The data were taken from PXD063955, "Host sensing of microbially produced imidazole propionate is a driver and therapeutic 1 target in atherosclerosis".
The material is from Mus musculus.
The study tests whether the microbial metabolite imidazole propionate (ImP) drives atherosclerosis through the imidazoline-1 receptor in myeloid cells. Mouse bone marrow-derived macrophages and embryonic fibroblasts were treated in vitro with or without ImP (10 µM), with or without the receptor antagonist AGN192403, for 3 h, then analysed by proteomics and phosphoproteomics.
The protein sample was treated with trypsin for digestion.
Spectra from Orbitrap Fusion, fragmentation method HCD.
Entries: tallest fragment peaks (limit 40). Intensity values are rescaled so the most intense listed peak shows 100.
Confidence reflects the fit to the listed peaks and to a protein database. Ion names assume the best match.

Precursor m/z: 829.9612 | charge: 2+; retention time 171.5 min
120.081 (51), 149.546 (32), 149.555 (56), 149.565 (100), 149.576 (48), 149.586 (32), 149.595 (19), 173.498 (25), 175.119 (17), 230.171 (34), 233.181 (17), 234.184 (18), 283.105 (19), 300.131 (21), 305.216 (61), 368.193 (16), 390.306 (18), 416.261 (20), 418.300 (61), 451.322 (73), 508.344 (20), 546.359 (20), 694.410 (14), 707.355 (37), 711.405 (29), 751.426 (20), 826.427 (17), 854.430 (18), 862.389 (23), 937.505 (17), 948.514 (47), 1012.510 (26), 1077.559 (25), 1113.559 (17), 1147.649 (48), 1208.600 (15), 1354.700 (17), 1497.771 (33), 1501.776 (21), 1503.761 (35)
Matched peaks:
m/z 305.216: tag ion
m/z 390.306: a1
m/z 418.300: b1
m/z 451.322: y1
m/z 546.359: b2
m/z 711.405: y3
m/z 826.427: y4
m/z 948.514: b5
m/z 1012.510: y5
m/z 1077.559: b6
m/z 1113.559: y6
m/z 1208.600: b7
Assignment: [TMTpro]-LQTWDEMK[TMTpro]
Estimated confidence: 99%
Matched intensity: 33% | Precursor neutral mass: 1657.908 Da | Order not fixed by the main ion series: none